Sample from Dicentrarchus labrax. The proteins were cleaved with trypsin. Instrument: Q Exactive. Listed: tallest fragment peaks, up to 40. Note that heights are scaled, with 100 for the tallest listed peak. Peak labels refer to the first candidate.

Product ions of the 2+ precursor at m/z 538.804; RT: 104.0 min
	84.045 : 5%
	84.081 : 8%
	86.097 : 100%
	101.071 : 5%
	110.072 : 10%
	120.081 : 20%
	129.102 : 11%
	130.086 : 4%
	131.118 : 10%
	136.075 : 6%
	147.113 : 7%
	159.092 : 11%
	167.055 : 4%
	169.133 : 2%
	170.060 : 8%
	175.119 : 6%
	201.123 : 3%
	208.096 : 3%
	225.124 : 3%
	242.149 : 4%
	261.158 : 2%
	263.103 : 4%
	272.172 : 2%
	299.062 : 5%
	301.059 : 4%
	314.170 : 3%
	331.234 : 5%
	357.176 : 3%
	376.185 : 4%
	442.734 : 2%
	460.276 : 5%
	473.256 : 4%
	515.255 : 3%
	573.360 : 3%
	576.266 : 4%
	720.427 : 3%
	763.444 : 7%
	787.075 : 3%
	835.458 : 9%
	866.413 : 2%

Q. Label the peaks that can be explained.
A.
147.113 → y1
331.234 → y3
460.276 → y4
573.360 → y5
720.427 → y6
835.458 → y7
242.149 → b2
357.176 → b3
129.102 → y1-H2O
130.086 → y1-NH3
473.256 → y8-H2O^2
225.124 → b2-NH3
261.158 → FL internal
263.103 → DF internal
314.170 → LEA internal
376.185 → DFL internal
84.045 → immonium E-H2O
84.081 → immonium K-NH3
86.097 → immonium L/I
101.071 → immonium Q
120.081 → immonium F

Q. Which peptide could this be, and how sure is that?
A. IQDFLEALK [0.99]

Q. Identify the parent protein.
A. Alkyl transferase (dhdds, A0A8C4GGG9), residues 310 to 318.

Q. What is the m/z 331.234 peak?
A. That peak, m/z 331.234, is y3: the last 3 residues (ALK), charge 1+.